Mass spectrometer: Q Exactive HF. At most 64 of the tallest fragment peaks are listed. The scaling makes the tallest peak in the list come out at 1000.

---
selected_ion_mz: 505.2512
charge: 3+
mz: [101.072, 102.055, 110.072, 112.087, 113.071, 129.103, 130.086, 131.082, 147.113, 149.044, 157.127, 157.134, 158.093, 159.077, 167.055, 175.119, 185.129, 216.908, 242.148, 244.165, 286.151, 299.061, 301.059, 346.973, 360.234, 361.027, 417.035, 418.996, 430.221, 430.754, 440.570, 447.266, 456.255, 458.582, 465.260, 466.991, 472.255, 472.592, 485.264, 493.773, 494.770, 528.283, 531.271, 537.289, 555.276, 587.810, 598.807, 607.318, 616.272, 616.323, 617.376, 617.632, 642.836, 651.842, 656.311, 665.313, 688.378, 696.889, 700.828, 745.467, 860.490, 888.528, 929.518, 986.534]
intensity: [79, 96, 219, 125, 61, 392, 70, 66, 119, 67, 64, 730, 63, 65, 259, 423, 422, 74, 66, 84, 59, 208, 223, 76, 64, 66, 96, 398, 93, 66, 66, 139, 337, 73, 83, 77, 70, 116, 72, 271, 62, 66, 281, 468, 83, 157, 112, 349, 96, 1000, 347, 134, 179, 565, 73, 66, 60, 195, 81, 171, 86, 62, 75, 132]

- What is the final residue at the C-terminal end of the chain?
  Arginine, symbol R.

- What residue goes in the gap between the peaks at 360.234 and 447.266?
  A difference of 87.032 is observed; it matches serine (S), residue mass 87.032.

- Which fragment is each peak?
  112.087: immonium R-NH3, 131.082: GT-CO internal, 157.134: a2, 158.093: y1-NH3, 159.077: GT internal, 175.119: y1, 185.129: b2, 242.148: b3, 360.234: y3, 430.221: b5, 430.754: y8++, 447.266: y4, 465.260: y9-H3PO4++, 472.592: precursor-H3PO4+++, 493.773: y10-H3PO4++, 537.289: y11-H3PO4++, 587.810: y12-H3PO4++, 616.323: y13-H3PO4++, 617.376: y6, 651.842: y14-H3PO4++, 656.311: y13-H2O++, 665.313: y13++, 700.828: y14++, 745.467: y7, 860.490: y8, 929.518: y9-H3PO4, 986.534: y10-H3PO4

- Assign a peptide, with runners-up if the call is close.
  LAGTSGS(ph)DKGLSGKR (confidence 0.99)